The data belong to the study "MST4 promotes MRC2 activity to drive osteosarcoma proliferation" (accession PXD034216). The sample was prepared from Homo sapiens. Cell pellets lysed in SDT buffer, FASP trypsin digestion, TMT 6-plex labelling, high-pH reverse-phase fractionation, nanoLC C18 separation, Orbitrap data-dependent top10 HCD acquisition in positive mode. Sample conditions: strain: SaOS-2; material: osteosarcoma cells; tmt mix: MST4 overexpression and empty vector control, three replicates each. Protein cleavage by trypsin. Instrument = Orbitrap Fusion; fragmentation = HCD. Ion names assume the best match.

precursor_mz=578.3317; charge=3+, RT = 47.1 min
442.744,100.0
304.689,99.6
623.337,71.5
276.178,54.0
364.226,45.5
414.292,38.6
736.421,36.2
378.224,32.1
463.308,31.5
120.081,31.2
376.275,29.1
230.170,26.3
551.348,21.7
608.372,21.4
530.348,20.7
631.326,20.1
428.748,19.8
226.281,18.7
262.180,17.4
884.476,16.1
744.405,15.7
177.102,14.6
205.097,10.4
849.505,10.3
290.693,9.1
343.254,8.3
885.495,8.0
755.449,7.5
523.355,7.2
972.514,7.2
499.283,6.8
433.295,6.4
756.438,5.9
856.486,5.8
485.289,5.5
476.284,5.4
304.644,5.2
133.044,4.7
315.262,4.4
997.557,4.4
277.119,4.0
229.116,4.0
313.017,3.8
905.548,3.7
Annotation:
120.081,F immonium
133.044,C(cam) immonium
177.102,int. GF-CO
205.097,int. GF
230.170,cleaved tag
276.178,b3 2+
277.119,int. FE
304.689,b4 2+
315.262,a1
343.254,b1
376.275,y1
378.224,b5 2+
414.292,b2
442.744,b6 2+
463.308,y2
499.283,b7 2+
523.355,a3
551.348,b3
608.372,b4
623.337,y3
736.421,y4
849.505,y5
856.486,a6
884.476,b6
997.557,b7
Matches:
- (tmt)-LAHGFEILC(cam)SK(tmt) 0.99
Mods: a TMT 6/10/11-plex tag on the N-terminus, carbamidomethylation on C9 and a TMT 6/10/11-plex tag on K11; Formula: C73[13C]8H131N17[15N]2O20S; Precursor mass error: -0.9 ppm; Backbone bonds with an ion: 10 of 10; From protein: Protein ecdysoneless homolog (ECD, O95905); Location: 304-314; Organism: Homo sapiens; Precursor neutral mass: 1731.973 Da; Stretches of unproven order: none